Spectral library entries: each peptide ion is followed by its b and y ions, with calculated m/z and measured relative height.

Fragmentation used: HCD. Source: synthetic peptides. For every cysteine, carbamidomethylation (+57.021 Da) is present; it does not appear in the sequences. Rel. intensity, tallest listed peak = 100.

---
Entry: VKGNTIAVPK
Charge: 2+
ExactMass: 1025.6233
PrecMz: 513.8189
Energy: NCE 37
ions:
- [147.11, 15, "y1"]
- [228.17, 6, "b2"]
- [244.17, 100, "y2"]
- [285.19, 1, "b3"]
- [343.23, 8, "y3"]
- [399.24, 1, "b4"]
- [414.27, 5, "y4"]
- [464.28, 17, "y9(2+)"]
- [500.28, 3, "b5"]
- [527.36, 2, "y5"]
- [613.37, 3, "b6"]
- [628.40, 2, "y6"]
- [684.40, 20, "b7"]
- [742.45, 1, "y7"]
- [783.47, 4, "b8"]
- [799.47, 21, "y8"]
- [927.56, 2, "y9"]

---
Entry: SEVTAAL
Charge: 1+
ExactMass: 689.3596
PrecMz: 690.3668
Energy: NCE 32
ions:
- [132.10, 8, "y1"]
- [203.14, 35, "y2"]
- [217.08, 100, "b2"]
- [316.15, 45, "b3"]
- [417.20, 50, "b4"]
- [488.24, 19, "b5"]
- [559.27, 13, "b6"]

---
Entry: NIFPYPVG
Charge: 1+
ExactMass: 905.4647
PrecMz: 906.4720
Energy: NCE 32
ions:
- [175.11, 2, "y2"]
- [228.13, 28, "b2"]
- [272.16, 100, "y3"]
- [375.20, 20, "b3"]
- [435.22, 11, "y4"]
- [472.26, 6, "b4"]
- [532.28, 16, "y5"]
- [679.34, 8, "y6"]

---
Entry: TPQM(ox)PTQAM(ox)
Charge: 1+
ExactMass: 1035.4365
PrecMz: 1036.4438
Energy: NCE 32
ions:
- [166.05, 9, "y1"]
- [199.11, 8, "b2"]
- [237.09, 8, "y2"]
- [327.17, 38, "b3"]
- [365.15, 11, "y3"]
- [466.20, 6, "y4"]
- [474.20, 64, "b4"]
- [563.25, 100, "y5"]
- [571.25, 5, "b5"]
- [672.30, 9, "b6"]
- [710.28, 8, "y6"]
- [800.36, 10, "b7"]
- [871.40, 19, "b8"]
- [935.40, 5, "y8"]

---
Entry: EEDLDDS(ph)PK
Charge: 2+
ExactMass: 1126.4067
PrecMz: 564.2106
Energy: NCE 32
ions:
- [147.11, 18, "y1"]
- [244.17, 42, "y2"]
- [259.09, 8, "b2"]
- [374.12, 3, "b3"]
- [377.65, 2, "y6(2+)"]
- [411.16, 9, "y3"]
- [526.19, 27, "y4"]
- [641.22, 100, "y5"]
- [754.30, 29, "y6"]
- [869.33, 46, "y7"]

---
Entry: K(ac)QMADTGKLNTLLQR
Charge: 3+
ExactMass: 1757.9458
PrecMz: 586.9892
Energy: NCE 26
ions:
- [175.12, 2, "y1"]
- [299.17, 25, "b2"]
- [303.18, 2, "y2"]
- [416.26, 5, "y3"]
- [430.21, 7, "b3"]
- [493.31, 2, "y8(2+)"]
- [501.25, 2, "b4"]
- [508.27, 2, "b9(2+)"]
- [521.82, 3, "y9(2+)"]
- [529.35, 4, "y4"]
- [565.29, 2, "b10(2+)"]
- [572.35, 22, "y10(2+)"]
- [615.81, 1, "b11(2+)"]
- [616.28, 5, "b5"]
- [629.86, 11, "y11(2+)"]
- [630.39, 8, "y5"]
- [665.38, 29, "y12(2+)"]
- [730.90, 100, "y13(2+)"]
- [744.44, 14, "y6"]
- [774.35, 2, "b7"]
- [794.93, 13, "y14(2+)"]
- [857.52, 11, "y7"]
- [902.44, 1, "b8"]
- [1042.64, 1, "y9"]

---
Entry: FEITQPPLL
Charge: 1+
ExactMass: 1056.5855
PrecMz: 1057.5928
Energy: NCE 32
ions:
- [245.19, 2, "y2"]
- [277.12, 12, "b2"]
- [342.24, 12, "y3"]
- [390.20, 4, "b3"]
- [439.29, 100, "y4"]
- [491.25, 2, "b4"]

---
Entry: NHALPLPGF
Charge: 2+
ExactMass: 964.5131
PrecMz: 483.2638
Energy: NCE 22
ions:
- [166.09, 5, "y1"]
- [252.11, 3, "b2"]
- [267.15, 2, "b5(2+)"]
- [320.16, 100, "y3"]
- [323.15, 6, "b3"]
- [323.69, 1, "b6(2+)"]
- [372.21, 3, "b7(2+)"]
- [400.72, 2, "b8(2+)"]
- [436.23, 25, "b4"]
- [530.30, 2, "y5"]
- [533.28, 4, "b5"]
- [646.37, 81, "b6"]
- [800.44, 7, "b8"]

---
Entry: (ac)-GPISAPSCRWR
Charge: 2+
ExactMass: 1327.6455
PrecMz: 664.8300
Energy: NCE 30
ions:
- [175.12, 41, "y1"]
- [197.09, 100, "b2"]
- [310.18, 72, "b3"]
- [361.20, 20, "y2"]
- [397.21, 35, "b4"]
- [431.21, 34, "y6(2+)"]
- [466.73, 21, "y7(2+)"]
- [510.25, 21, "y8(2+)"]
- [517.30, 2, "y3"]
- [615.31, 34, "y10(2+)"]
- [677.33, 2, "y4"]
- [861.41, 30, "y6"]
- [932.45, 10, "y7"]
- [968.46, 12, "b9"]
- [1019.48, 20, "y8"]
- [1132.57, 2, "y9"]
- [1154.54, 8, "b10"]